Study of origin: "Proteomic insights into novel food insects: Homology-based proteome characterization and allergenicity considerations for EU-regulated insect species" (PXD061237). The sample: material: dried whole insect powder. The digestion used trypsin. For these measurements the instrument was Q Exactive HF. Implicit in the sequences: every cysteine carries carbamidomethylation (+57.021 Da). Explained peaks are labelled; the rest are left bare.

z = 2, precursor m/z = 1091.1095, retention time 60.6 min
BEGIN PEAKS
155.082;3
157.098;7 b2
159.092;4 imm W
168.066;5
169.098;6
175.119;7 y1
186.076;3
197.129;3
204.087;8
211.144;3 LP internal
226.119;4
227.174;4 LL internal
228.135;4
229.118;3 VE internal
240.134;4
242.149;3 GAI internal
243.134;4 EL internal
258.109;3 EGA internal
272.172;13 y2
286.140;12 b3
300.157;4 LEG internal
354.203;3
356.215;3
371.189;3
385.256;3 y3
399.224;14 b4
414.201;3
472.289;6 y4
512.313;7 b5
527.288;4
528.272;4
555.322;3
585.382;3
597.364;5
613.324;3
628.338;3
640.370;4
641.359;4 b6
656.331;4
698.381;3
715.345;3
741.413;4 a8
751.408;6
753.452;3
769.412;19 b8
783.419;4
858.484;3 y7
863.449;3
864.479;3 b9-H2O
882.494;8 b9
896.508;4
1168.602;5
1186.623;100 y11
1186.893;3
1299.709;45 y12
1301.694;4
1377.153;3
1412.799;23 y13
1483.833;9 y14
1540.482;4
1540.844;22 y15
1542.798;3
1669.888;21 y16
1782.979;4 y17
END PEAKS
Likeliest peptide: GVELLEGAILPSGSSWLSLPR
Confidence: confident, 99%
Share of listed intensity explained: 74%; Bond coverage: 14 of 20; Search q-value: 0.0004; Protein match: Vitellogenin A (VgA, A0A1L5LBJ0); Protein positions: 1102-1122; Peptide ends: one end was not made by the enzyme; Residues whose order the peaks leave open: G1-V2, P11-S14, S15-L17